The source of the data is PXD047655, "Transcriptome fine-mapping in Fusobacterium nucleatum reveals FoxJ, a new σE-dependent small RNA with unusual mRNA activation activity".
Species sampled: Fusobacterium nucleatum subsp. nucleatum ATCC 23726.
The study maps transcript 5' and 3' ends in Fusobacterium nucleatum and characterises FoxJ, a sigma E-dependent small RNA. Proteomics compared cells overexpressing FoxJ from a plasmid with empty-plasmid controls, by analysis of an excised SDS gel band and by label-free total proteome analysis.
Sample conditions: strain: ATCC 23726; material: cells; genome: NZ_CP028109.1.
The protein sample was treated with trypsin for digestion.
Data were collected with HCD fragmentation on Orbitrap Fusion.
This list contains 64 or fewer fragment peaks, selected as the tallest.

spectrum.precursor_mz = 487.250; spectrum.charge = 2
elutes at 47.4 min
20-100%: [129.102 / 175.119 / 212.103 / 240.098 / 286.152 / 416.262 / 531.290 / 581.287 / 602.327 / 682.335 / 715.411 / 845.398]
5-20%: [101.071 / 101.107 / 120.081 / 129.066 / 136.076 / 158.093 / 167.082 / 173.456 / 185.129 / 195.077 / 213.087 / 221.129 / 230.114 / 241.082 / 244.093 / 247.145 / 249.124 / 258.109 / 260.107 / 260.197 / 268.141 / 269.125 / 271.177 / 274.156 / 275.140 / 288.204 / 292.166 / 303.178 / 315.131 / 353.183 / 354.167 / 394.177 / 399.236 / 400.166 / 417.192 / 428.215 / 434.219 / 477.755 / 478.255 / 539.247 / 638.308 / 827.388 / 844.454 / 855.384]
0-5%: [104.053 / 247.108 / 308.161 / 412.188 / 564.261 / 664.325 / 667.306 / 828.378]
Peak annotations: 175.119 y1+, 303.178 y2+, 434.219 y3+, 581.287 y4+, 682.335 y5+, 845.398 y6+, 292.166 b2+, 158.093 y1-NH3+, 286.152 y2-NH3+, 417.192 y3-NH3+, 564.261 y4-NH3+, 664.325 y5-H2O+, 827.388 y6-H2O+, 828.378 y6-NH3+, 274.156 b2-H2O+, 275.140 b2-NH3+, 101.107 a1+, 394.177 internal YTF-H2O, 412.188 internal YTF, 101.071 immonium Q, 104.053 immonium M, 120.081 immonium F, 136.076 immonium Y
Suggested sequence: KYTFMQR [confident]
Mods: none
Bond coverage: 6 of 6
From protein: Large ribosomal subunit protein uL13 (rplM, D5R9X0)
Protein positions: 3-9
Precursor neutral mass: 972.485 Da
Order not fixed by the main ion series: none
Probably mixed in: QELADQIR (2+, m/z 486.76): 258.109 b2+, 288.204 y2+, 416.262 y3+, 531.290 y4+, 602.327 y5+, 715.411 y6+, 844.454 y7+